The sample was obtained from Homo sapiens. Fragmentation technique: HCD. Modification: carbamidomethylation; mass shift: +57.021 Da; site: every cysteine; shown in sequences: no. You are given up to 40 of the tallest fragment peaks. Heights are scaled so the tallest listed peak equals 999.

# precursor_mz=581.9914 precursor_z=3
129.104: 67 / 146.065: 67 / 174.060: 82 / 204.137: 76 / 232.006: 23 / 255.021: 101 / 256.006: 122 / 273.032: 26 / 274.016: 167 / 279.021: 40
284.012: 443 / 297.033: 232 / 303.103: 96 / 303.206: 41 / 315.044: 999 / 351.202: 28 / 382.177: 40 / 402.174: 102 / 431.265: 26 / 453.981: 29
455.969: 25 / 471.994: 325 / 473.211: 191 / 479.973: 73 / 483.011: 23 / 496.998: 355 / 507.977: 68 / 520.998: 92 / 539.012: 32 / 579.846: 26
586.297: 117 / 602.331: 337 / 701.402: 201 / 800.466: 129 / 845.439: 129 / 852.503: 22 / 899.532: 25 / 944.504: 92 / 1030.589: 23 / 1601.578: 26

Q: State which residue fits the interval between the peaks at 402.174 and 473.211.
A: It works out to 71.037, which fits alanine (A) (residue mass 71.037).

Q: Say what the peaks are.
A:
204.137 y2+
303.206 y3+
431.265 y5+
602.331 y7+
701.402 y8+
351.202 y8++
800.466 y9+
899.532 y10+
1030.589 y11+
579.846 y12++
174.060 b1+
303.103 b2+
402.174 b3+
473.211 b4+
586.297 b5+
845.439 b7+
944.504 b8+
129.104 y1-H2O+
146.065 a1+

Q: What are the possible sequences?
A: [Acetyl]-MEVAIKMVVVGNGAVGK
Confidence: 99%

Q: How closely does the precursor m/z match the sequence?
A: By calculation the m/z is 581.9880, which means an error of +5.8 ppm.

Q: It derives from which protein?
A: Ras-related protein Rab-23 (RAB23, Q9ULC3), residues 6 to 22.